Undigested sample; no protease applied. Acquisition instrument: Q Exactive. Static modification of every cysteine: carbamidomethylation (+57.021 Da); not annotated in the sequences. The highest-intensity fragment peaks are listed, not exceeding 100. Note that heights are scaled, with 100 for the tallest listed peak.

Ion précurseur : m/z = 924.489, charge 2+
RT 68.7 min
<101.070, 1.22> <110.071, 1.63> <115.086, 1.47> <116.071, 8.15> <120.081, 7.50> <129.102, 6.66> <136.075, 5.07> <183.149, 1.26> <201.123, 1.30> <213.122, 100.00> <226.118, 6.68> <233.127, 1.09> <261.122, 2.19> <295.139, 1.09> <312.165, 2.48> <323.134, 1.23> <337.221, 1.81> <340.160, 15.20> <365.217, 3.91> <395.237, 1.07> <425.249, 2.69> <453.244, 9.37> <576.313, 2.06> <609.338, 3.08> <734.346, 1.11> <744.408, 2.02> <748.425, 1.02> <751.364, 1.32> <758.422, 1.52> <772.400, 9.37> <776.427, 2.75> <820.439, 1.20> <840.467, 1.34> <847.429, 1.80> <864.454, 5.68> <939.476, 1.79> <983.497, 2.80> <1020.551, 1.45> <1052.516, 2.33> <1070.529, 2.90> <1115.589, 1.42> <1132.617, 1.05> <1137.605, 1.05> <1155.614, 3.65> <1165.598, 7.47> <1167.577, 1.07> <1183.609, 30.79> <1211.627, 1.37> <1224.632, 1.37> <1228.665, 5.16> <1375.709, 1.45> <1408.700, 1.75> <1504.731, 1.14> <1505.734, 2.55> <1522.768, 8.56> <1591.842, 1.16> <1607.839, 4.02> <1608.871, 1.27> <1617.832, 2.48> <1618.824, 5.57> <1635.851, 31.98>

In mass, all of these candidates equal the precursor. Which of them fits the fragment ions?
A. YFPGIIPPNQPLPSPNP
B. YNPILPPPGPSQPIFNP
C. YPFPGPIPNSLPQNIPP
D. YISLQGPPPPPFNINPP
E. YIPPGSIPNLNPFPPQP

C, namely YPFPGPIPNSLPQNIPP.

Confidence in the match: near certain, 99%
Marked peaks:
m/z 101.070: immonium Q
m/z 116.071: y1
m/z 120.081: immonium F
m/z 136.075: immonium Y
m/z 201.123: internal SL
m/z 213.122: y2
m/z 226.118: internal PQ
m/z 233.127: a2
m/z 261.122: b2
m/z 340.160: internal PQN
m/z 365.217: internal PGPI
m/z 453.244: internal LPQN
m/z 576.313: internal PGPIPN
m/z 609.338: internal PFPGPI
m/z 744.408: a7
m/z 772.400: b7
m/z 983.497: b9
m/z 1052.516: b10-H2O
m/z 1070.529: b10
m/z 1155.614: a11
m/z 1165.598: b11-H2O
m/z 1183.609: b11
m/z 1505.734: b14-NH3
m/z 1522.768: b14
m/z 1617.832: b15-H2O
m/z 1618.824: b15-NH3
m/z 1635.851: b15